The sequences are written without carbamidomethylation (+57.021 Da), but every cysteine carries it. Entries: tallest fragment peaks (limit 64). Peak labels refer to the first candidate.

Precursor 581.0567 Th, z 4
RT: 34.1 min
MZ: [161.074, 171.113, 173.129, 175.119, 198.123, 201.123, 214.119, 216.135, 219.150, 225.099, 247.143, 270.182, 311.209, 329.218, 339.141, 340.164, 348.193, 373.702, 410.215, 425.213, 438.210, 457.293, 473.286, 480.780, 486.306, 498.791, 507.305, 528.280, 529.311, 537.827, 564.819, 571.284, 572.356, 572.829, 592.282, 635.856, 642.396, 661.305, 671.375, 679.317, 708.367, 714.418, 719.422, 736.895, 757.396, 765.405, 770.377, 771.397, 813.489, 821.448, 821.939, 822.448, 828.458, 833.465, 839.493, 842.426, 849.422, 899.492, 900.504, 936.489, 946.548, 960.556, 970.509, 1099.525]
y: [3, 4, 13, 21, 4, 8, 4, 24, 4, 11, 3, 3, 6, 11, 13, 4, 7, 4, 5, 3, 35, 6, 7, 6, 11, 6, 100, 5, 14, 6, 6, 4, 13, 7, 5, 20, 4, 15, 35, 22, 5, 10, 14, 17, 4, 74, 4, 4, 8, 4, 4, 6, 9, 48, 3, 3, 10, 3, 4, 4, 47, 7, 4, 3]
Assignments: -
Best hit: unassigned

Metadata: The material is from Burkholderia sp. H5.7(2011). Conditions of this sample: strain: SRS-46; genome: SAMN08567954; material: cells; treatment: uranyl nitrate; dose: 1000 µM uranium; time: 1 day; medium: 4 M medium with 0.04% yeast extract. Proteins were proteolysed with trypsin. Instrument = Q Exactive.